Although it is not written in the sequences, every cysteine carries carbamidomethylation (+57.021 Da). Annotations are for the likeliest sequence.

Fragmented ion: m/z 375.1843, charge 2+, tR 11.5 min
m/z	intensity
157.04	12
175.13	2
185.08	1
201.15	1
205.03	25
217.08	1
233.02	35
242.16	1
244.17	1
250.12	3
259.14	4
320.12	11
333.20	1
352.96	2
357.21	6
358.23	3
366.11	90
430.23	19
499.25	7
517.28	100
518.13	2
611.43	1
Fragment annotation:
175.13: y1
333.20: y3
430.23: y4
517.28: y5
259.14: y5^2
233.02: b2
320.12: b3
157.04: y1-H2O
499.25: y5-H2O
250.12: y5-H2O^2
205.03: a2
366.11: precursor-H2O^2
518.13: y5 iso1
Call: TMSPASR (confidence 0.95)
PTMs: none; Formula: C29H52N10O11S; Share of listed intensity explained: 94%; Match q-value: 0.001; Source protein: Putative aldehyde dehydrogenase DhaS (dhaS, O34660); Species: Bacillus subtilis

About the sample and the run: The sample was prepared from Bacillus subtilis subsp. subtilis str. 168. Sample details: strain: 168 trp+; material: cells; extract: trypsin digest; method: LTQ Orbitrap Elite, CID. The peptides come from proteins digested with trypsin. Peptides were fragmented with CID. MS2 resolution: low (0.5 m/z tolerance).